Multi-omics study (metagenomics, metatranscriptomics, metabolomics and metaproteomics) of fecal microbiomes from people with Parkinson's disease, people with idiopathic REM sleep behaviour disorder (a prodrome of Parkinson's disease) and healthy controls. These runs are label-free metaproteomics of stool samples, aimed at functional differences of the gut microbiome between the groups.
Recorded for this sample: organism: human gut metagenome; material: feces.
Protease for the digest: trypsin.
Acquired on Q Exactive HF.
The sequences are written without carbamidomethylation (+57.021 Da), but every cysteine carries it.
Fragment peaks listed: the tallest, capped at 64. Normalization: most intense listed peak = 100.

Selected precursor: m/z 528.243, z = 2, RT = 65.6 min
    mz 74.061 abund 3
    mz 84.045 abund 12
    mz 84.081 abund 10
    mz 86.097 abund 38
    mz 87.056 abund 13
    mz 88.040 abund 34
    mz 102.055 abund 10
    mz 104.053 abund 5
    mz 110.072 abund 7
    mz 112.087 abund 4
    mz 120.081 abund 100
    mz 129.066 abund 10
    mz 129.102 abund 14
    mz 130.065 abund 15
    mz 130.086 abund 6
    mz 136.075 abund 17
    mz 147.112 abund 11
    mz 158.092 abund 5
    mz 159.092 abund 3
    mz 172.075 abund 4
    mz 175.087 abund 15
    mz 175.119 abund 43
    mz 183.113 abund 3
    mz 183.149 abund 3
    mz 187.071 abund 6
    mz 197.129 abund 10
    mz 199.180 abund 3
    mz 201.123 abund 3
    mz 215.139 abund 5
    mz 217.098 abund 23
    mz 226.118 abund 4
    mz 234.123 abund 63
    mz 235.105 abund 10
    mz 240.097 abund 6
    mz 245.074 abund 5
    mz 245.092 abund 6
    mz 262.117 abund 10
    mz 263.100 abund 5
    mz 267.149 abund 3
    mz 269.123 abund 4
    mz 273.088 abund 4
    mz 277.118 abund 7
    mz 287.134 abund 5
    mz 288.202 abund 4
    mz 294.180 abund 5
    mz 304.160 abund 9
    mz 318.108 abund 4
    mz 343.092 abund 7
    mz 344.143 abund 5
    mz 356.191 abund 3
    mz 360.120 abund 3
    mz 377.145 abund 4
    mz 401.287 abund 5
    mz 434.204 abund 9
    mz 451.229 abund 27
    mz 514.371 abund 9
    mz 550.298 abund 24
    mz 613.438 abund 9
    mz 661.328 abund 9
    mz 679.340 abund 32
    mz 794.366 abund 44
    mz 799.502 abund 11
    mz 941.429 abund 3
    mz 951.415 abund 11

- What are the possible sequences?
  NFDEVFER
Confidence in the match: 0.99

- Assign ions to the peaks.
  {"imm. E-18": 84.05, "a1": 87.06, "imm. D": 88.04, "imm. E": 102.06, "imm. R-17": 112.09, "imm. F": 120.08, "y1-17": 158.09, "y1": 175.12, "a2": 234.12, "internal FD-28": 235.11, "internal DE": 245.07, "b2-17": 245.09, "b2": 262.12, "internal FD": 263.10, "internal FE": 277.12, "y2-17": 287.13, "y2": 304.16, "internal DEV": 344.14, "b3-17": 360.12, "b3": 377.15, "y3-17": 434.20, "y3": 451.23, "y4": 550.30, "y5-18": 661.33, "y5": 679.34, "y6": 794.37, "y7": 941.43}

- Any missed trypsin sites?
  No site was missed.